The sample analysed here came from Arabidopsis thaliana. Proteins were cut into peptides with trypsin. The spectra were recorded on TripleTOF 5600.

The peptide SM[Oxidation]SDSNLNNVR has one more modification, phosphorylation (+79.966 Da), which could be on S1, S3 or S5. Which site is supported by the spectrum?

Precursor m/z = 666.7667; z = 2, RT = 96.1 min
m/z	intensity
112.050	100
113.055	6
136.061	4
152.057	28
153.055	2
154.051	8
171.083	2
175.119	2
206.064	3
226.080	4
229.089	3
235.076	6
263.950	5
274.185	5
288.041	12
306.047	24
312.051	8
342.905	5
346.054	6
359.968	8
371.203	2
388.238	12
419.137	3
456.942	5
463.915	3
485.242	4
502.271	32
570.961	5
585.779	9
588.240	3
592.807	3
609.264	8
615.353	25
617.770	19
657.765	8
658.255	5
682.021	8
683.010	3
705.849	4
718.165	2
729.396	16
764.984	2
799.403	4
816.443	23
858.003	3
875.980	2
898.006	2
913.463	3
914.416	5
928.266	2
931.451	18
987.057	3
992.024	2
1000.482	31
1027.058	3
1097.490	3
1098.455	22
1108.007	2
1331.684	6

ion(s): b2 at 235.076 and y9 at 1098.455 | fits: S3 | does not fit: S1. Supporting ion data: y7 at 816.443 and y8 at 931.451. Fit: S3, not S5. The location is S3: SM[Oxidation]S[Phospho]DSNLNNVR.

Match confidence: 98%
Fragment ions: 175.119 y1, 235.076 b2, 274.185 y2, 371.203 y3-NH3, 485.242 y4-NH3, 502.271 y4, 615.353 y5, 617.770 precursor-H3PO4 2+, 657.765 precursor-H2O 2+, 658.255 precursor-NH3 2+, 718.165 b6, 729.396 y6, 799.403 y7-NH3, 816.443 y7, 913.463 y8-H2O, 914.416 y8-NH3, 928.266 b8-NH3, 931.451 y8, 1000.482 y9-H3PO4, 1098.455 y9